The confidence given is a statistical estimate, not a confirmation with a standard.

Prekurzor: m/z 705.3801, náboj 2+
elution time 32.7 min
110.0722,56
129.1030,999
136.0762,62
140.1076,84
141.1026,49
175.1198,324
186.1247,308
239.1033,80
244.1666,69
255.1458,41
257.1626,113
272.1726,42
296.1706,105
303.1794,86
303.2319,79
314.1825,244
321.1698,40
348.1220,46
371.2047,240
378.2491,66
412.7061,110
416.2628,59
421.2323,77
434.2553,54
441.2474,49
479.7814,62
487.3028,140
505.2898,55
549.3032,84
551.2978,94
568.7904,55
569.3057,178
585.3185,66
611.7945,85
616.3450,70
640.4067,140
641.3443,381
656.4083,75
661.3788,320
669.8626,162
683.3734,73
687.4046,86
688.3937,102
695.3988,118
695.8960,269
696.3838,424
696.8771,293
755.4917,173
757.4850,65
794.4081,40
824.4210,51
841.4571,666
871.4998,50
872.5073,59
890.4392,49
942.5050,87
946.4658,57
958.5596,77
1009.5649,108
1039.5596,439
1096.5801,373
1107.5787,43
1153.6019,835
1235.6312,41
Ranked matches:
#1 AGKGGPTPQEAIQR (confidence 0.99)
Modified residues: none
Chemical formula: C59H100N20O20
Backbone bonds with an ion: 11 of 13
Source protein: Charged multivesicular body protein 4b (CHMP4B, Q9H444)
Residues: 15-28
Species: Homo sapiens
Neutral mass: 1408.746 Da
Fragment matches:
* 175.12 = y1
* 303.18 = y2
* 416.26 = y3
* 487.30 = y4
* 616.35 = y5
* 841.46 = y7
* 421.23 = y7²⁺
* 942.51 = y8
* 1039.56 = y9
* 1096.58 = y10
* 1153.60 = y11
* 669.86 = y13²⁺
* 257.16 = b3
* 314.18 = b4
* 371.20 = b5
* 569.31 = b7
* 1107.58 = b12
* 1235.63 = b13
* 824.42 = y7-NH3
* 568.79 = y11-NH3²⁺
* 296.17 = b4-H2O
* 551.30 = b7-H2O
* 696.38 = precursor-H2O²⁺
* 186.12 = internal-GK

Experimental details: The sample originates from Homo sapiens. Recorded for this sample: strain: U2OS; material: cells (histone gel bands from total extract). The peptides result from digestion with trypsin. The fragmentation method was HCD, and the measurements were made on Q Exactive HF.